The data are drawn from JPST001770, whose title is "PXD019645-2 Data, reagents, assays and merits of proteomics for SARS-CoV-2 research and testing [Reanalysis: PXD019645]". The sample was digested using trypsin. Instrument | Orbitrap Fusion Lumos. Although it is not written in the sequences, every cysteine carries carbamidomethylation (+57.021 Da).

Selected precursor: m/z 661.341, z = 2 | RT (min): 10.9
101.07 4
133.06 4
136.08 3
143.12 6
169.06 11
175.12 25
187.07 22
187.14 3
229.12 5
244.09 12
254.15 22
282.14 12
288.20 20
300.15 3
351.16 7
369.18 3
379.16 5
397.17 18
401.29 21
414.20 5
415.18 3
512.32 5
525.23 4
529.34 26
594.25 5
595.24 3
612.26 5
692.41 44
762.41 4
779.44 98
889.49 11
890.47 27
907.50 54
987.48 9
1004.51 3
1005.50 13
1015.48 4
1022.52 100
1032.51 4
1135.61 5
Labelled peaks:
1022.52	y8+
779.44	y6+
907.50	y7+
692.41	y5+
890.47	y7-NH3+
529.34	y4+
175.12	y1+
187.07	b2+
401.29	y3+
288.20	y2+
397.17	b4-H2O+
1005.50	y8-NH3+
282.14	b3-H2O+
244.09	int DQ
169.06	b2-H2O+
889.49	y7-H2O+
512.32	y4-NH3+
379.16	int QSY
1135.61	y9+
612.26	b6-H2O+
229.12	int ID
414.20	int GIDQ
525.23	b5-H2O+
101.07	immonium Q
762.41	y6-NH3+
300.15	b3+
1004.51	y8-H2O+
415.18	b4+
136.08	immonium Y
Best match: EGIDQSYQLLR
Estimated probability: 99%
Next best: nothing close
Mods: none | Elemental formula: C57H92N16O20 | Theoretical neutral mass: 1320.6674 Da | Bonds covered: 9 of 10 | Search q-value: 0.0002 | Observed mass: 1320.667 Da | Stretches of unproven order: E1-G2